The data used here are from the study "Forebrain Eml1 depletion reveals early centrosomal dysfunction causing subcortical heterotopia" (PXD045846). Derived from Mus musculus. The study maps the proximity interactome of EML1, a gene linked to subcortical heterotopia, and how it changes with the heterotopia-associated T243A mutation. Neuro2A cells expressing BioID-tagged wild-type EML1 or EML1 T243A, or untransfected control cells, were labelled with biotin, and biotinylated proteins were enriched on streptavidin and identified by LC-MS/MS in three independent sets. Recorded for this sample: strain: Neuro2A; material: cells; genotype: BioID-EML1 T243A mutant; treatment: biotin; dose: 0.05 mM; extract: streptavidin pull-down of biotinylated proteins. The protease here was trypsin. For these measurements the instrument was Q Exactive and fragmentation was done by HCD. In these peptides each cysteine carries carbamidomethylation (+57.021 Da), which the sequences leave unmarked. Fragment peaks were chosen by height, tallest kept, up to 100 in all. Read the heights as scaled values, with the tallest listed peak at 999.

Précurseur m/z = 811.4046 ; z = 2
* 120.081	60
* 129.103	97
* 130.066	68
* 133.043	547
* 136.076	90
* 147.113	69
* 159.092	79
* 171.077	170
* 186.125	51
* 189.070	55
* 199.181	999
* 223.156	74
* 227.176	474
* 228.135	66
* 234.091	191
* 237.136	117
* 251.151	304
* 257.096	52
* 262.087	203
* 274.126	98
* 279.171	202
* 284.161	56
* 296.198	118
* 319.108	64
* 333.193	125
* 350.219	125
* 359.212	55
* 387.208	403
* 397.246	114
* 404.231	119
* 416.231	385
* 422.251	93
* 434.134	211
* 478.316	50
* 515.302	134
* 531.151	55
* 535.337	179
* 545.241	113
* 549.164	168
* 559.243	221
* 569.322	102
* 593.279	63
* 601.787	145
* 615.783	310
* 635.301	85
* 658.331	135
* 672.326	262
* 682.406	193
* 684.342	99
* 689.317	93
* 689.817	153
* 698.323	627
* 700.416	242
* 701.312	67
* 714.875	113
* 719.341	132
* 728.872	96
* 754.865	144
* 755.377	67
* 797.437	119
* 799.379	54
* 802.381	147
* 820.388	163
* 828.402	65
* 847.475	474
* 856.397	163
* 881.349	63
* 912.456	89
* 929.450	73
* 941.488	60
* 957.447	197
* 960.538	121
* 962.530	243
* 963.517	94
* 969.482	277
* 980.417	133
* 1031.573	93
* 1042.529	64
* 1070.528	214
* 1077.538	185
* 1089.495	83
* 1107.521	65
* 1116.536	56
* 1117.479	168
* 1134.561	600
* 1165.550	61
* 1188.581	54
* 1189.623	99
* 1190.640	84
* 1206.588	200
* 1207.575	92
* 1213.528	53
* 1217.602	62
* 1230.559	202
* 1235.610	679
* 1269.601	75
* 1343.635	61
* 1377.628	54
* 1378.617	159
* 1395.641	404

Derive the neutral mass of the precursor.
1620.795 Da; that is (m/z − 1.00728) times 2.

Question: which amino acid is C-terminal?
Phenylalanine, written F.

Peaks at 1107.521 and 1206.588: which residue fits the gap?
With a residue mass of 99.068, valine (V) matches the gap of 99.067.

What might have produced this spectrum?
  LLCTGDDFGKVHLF 0.99

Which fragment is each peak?
120.081 [imm. F], 133.043 [imm. C(cam)], 186.125 [internal-GK], 199.181 [a2+], 223.156 [internal-HL-CO], 227.176 [b2+], 234.091 [internal-CT-CO], 237.136 [internal-VH], 251.151 [internal-HL], 262.087 [internal-CT], 279.171 [y2+], 319.108 [internal-CTG], 333.193 [internal-FGK], 350.219 [internal-VHL], 359.212 [a3+], 387.208 [b3+], 416.231 [y3+], 422.251 [internal-GKVH], 434.134 [internal-CTGD], 478.316 [internal-KVHL], 515.302 [y4+], 672.326 [b12++], 689.317 [y12-H2O++], 689.817 [y12-NH3++], 698.323 [y12++], 700.416 [y6+], 728.872 [b13++], 754.865 [y13++], 1077.538 [y9+], 1107.521 [b10+], 1134.561 [y10+], 1188.581 [b11-H2O+], 1206.588 [b11+], 1217.602 [y11-H2O+], 1235.610 [y11+], 1343.635 [b12+], 1377.628 [y12-H2O+], 1378.617 [y12-NH3+], 1395.641 [y12+]